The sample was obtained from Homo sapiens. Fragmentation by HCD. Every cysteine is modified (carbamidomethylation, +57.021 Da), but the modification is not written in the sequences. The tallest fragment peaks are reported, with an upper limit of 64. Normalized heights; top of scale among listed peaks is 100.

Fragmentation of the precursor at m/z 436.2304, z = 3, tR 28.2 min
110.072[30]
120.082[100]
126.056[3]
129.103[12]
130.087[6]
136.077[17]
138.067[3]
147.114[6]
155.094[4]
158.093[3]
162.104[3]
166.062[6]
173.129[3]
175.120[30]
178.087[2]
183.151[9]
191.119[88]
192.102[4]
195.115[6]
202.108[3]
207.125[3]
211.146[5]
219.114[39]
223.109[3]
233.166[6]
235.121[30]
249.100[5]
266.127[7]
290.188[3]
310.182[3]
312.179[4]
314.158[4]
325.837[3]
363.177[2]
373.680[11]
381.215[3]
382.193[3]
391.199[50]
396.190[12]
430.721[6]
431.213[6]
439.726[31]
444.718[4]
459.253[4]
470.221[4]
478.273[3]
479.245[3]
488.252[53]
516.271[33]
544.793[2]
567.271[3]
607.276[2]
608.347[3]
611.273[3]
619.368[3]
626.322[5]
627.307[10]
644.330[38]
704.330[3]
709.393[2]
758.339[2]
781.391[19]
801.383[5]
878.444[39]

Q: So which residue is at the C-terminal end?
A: Arginine [R].

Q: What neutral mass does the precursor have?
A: It is 1305.669 Da, since (m/z − 1.00728) × 3 gives that value.

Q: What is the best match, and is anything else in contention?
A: AFLPPHQGFHR
ID confidence: 90%

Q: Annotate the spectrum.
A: 120.082 [immonium F], 191.119 [a2], 488.252 [y8^2], 391.199 [y6^2], 219.114 [b2], 878.444 [y7], 644.330 [y5], 516.271 [y4], 439.726 [y7^2], 110.072 [immonium H], 175.120 [y1], 235.121 [internal PH], 781.391 [y6], 627.307 [y5-NH3], 183.151 [internal LP-CO], 266.127 [internal HQ], 431.213 [y7-NH3^2], 195.115 [internal PP], 211.146 [internal LP], 314.158 [y5-NH3^2], 459.253 [y3], 312.179 [y2], 470.221 [internal HQGF], 158.093 [y1-NH3], 325.837 [y8^3], 567.271 [internal PHQGF], 704.330 [internal PHQGFH], 207.125 [internal PH-CO], 363.177 [internal PHQ], 544.793 [y9^2]